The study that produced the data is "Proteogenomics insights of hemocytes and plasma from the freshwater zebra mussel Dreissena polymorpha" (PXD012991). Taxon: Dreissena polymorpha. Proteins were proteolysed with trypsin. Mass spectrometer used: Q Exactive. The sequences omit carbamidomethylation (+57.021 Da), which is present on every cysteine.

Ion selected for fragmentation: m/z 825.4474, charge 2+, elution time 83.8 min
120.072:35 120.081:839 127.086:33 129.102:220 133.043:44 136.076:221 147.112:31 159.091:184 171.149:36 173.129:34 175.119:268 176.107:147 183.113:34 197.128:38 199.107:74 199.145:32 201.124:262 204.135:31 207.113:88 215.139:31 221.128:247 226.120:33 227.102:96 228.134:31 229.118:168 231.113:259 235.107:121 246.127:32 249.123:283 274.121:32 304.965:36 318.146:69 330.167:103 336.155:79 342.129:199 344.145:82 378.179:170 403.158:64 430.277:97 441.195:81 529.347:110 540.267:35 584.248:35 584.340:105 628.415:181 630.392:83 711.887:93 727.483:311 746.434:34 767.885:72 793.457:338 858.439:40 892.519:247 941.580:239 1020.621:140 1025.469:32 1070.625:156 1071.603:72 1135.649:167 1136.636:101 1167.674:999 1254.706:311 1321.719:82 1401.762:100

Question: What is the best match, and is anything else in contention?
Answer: FTFSPEDVVVVAALR [confident, 99%]

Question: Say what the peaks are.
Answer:
175.119	y1
430.277	y4
529.347	y5
628.415	y6
727.483	y7
941.580	y9
1070.625	y10
1167.674	y11
584.340	y11 2+
1254.706	y12
1401.762	y13
249.123	b2
231.113	b2-H2O
378.179	b3-H2O
221.128	a2
171.149	VV-CO internal
199.107	PE-CO internal
199.145	VV internal
207.113	FS-CO internal
227.102	PE internal
235.107	FS internal
318.146	TFS-H2O internal
336.155	TFS internal
342.129	PED internal
344.145	EDV internal
441.195	PEDV internal
540.267	PEDVV internal
120.081	imm F

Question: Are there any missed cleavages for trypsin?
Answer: No missed sites.